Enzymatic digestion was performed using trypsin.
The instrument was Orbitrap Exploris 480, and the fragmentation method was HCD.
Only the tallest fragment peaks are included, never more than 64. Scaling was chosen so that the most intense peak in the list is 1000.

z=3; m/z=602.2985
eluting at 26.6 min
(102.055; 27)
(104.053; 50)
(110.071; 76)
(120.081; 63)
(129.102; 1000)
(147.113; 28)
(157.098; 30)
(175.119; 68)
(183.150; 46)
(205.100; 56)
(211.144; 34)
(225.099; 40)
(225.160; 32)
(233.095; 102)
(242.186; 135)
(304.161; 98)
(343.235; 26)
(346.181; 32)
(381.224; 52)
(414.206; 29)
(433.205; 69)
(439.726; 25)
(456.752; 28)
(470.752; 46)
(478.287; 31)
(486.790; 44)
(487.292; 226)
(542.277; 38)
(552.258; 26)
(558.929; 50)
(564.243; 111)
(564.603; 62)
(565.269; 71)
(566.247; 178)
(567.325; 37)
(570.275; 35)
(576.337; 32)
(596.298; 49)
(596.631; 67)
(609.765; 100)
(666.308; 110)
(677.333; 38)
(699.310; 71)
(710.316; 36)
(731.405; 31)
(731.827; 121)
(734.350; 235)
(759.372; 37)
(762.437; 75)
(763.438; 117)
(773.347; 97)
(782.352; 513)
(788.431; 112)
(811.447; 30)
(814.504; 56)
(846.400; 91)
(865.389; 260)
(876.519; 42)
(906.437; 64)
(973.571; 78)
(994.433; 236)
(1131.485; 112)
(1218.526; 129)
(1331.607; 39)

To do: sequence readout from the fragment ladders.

The precursor at m/z 602.2985, charge 3+, has a neutral mass of 1803.874 Da.

The y series is read from the C-terminus and starts from water plus a proton (19.018):
y1 175.119: +156.101 = R
y2 304.161: +129.042 = E
y3 433.205: +129.044 = E
y4 564.243: +131.038 = M
y5 677.333: +113.090 = L/I
y6 734.350: +57.017 = G
y7 865.389: +131.039 = M
y8 994.433: +129.044 = E
y9 1131.485: +137.052 = H
y10 1218.526: +87.041 = S
y11 1331.607: +113.081 = L/I
From the final y ion to the full peptide (MH+): 473.27 = a stretch that the mass alone does not identify

Starting from a proton (1.007), the b series reads from the N-terminus:
b2 242.186: +241.179 = maybe K + L/I; order not shown
b3 343.235: +101.049 = T
b? 811.447: +468.212 = a stretch that the mass alone does not identify

The complement of y 1331.607 lies 131.05 from b 343.235: M

Partial sequence: <241.179>TMLSHEMGLMEER. Any L could be I.

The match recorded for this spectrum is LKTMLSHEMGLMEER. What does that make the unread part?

LK accounts for the 241.179 gap (calc. 241.179).
Total: 1803.868 Da calculated, 1803.874 Da from the precursor.

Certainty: 0.99
Peak annotations: y13++ (782.352), y7 (865.389), y8 (994.433), y6 (734.350), y9++ (566.247), b2 (242.186), y10 (1218.526), y12++ (731.827), y9 (1131.485), y4 (564.243), y11++ (666.308), int. TM (233.095), y10++ (609.765), y2 (304.161), y13-H2O++ (773.347), y14++ (846.400), imm(H) (110.071), y3 (433.205), y1 (175.119), parent-H2O+++ 13C (596.631), y14+++ (564.603), int. TM-CO (205.100), imm(M) (104.053), parent-H2O+++ (596.298), b8++ (470.752), int. SH (225.099), y11 (1331.607), y5 (677.333), b2-NH3 (225.160), int. TML (346.181), b7 (811.447), imm(E) (102.055), b3 (343.235)
Probably mixed in: LAKEEGMFLGNSAGAAIK/3 at m/z 602.99, with y1 (147.113), y8 (731.405), b7 (759.372), y9 (788.431), b8 (906.437)